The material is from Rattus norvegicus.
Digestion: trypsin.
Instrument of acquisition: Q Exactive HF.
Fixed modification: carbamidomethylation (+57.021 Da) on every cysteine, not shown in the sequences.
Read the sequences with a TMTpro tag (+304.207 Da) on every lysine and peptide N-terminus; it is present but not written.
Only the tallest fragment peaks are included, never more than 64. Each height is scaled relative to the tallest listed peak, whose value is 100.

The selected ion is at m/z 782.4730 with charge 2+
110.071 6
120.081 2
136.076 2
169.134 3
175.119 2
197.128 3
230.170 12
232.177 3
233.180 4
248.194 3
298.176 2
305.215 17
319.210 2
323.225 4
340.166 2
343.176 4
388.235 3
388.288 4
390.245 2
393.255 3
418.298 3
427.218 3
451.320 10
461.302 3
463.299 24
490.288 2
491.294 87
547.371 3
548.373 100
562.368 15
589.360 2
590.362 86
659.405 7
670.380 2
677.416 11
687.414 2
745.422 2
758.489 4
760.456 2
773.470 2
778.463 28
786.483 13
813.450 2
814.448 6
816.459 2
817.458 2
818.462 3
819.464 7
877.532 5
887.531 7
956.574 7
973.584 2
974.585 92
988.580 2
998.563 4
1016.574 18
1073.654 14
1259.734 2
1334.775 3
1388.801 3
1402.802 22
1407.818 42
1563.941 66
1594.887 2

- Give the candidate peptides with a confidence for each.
  #1 WVPVTEPK - 99%

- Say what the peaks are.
  169.134 internal VP-CO
197.128 internal VP
298.176 internal PVT
305.215 tag ion
427.218 internal PVTE
451.320 y1
463.299 a1
491.294 b1
548.373 y2
562.368 a2
590.362 b2
659.405 y3-H2O
677.416 y3
687.414 b3
758.489 a4
760.456 y4-H2O
773.470 precursor-H2O^2
778.463 y4
786.483 b4
877.532 y5
887.531 b5
956.574 y6-H2O
974.585 y6
988.580 a6
998.563 b6-H2O
1016.574 b6
1073.654 y7
1563.941 precursor